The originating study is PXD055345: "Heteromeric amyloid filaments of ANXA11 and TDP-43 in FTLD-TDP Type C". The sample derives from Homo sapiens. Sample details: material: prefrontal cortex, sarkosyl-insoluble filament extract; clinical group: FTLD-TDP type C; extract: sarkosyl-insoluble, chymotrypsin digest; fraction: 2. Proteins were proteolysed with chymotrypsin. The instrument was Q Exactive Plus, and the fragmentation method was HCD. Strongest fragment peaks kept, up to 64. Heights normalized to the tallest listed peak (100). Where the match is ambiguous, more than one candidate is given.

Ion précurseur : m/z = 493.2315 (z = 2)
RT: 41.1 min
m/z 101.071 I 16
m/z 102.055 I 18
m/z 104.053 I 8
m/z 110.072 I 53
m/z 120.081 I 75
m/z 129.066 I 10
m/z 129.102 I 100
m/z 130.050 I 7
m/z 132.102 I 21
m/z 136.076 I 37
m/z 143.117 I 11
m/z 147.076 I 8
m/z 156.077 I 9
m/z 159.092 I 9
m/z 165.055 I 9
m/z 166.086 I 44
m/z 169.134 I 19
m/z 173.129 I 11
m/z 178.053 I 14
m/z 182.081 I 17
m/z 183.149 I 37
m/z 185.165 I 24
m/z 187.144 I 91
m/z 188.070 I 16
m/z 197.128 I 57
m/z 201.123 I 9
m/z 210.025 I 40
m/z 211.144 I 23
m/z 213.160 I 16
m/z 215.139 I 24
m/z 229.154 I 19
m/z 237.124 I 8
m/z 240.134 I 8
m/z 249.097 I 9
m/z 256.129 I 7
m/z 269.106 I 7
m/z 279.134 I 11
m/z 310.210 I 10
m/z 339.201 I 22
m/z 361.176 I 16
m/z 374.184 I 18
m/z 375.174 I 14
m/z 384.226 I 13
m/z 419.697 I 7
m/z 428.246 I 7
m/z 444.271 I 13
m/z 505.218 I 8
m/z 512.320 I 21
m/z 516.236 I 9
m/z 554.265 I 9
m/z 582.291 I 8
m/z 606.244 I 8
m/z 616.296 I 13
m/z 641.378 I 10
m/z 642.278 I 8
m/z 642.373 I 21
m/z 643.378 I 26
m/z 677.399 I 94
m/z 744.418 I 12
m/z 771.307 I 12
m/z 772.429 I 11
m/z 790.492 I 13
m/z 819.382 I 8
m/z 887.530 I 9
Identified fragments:
y1 +F 166.086
y2 +A 237.124
y3 +H 374.184
y4 +M 505.218
y5 +H 642.278
b2 +TL 215.139
b6^2+ 375.174
b2-18 197.128
a2 187.144
imm. E 102.055
imm. M 104.053
imm. H 110.072
imm. F 120.081
Plausible peptides:
1. TLEHMHAF | high
Cleavages seen: 6 of 7; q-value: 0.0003; Source protein: NudC domain-containing protein 1 (NUDCD1, Q96RS6); Location: 52-59; Organism: Homo sapiens